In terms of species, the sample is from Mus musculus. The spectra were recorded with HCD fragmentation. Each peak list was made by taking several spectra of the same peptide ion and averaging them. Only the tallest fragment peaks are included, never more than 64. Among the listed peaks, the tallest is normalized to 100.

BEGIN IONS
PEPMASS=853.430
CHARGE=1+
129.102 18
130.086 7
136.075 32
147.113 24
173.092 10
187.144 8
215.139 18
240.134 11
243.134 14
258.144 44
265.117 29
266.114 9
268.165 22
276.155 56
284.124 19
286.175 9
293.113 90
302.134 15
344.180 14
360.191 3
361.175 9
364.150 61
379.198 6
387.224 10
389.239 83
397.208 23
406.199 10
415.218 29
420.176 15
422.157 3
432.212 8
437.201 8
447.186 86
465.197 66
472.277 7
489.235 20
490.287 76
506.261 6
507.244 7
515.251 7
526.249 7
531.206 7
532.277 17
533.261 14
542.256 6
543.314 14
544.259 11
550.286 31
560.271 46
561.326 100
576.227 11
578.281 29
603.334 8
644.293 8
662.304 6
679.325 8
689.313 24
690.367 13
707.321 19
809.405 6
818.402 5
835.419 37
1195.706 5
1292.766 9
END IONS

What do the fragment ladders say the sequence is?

Converting the precursor at m/z 853.430 (1+) to neutral mass gives 852.423 Da.

y-ion ladder, read starting at the C-terminus, from H2O plus a proton (19.018):
y1 147.113: +128.095 = K
y2 276.155: +129.042 = E
y3 389.239: +113.084 = L/I
y4 490.287: +101.048 = T
y5 561.326: +71.039 = A
y6 690.367: +129.041 = E
From the final y ion to the whole peptide (MH+): 163.06 = Y

b ions, from the N-terminus, starting at a proton (1.007):
b2 293.113: +292.106 = possibly E + Y
b3 364.150: +71.037 = A
b4 465.197: +101.047 = T
b5 578.281: +113.084 = L/I
b6 707.321: +129.040 = E
From the last b ion up to MH+ less water: 128.10 = K

The peptide in the match is YEATLEK, at 852.423 Da by calculation. Note that the steps do not separate L from I.

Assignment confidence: almost certain, 99%
Assignments: 129.102 is y1-H2O, 136.075 is immonium Y, 147.113 is y1, 173.092 is int(AT), 187.144 is int(TL-CO), 215.139 is int(TL), 243.134 is int(LE), 258.144 is y2-H2O, 265.117 is a2, 268.165 is int(ATL-H2O), 276.155 is y2, 284.124 is int(EAT-H2O), 286.175 is int(ATL), 293.113 is b2, 302.134 is int(EAT), 344.180 is int(TLE), 364.150 is b3, 389.239 is y3, 415.218 is int(EATL), 437.201 is a4, 447.186 is b4-H2O, 465.197 is b4, 472.277 is y4-H2O, 490.287 is y4, 543.314 is y5-H2O, 550.286 is a5, 560.271 is b5-H2O, 561.326 is y5, 578.281 is b5, 679.325 is a6, 689.313 is b6-H2O, 690.367 is y6, 707.321 is b6, 835.419 is parent-H2O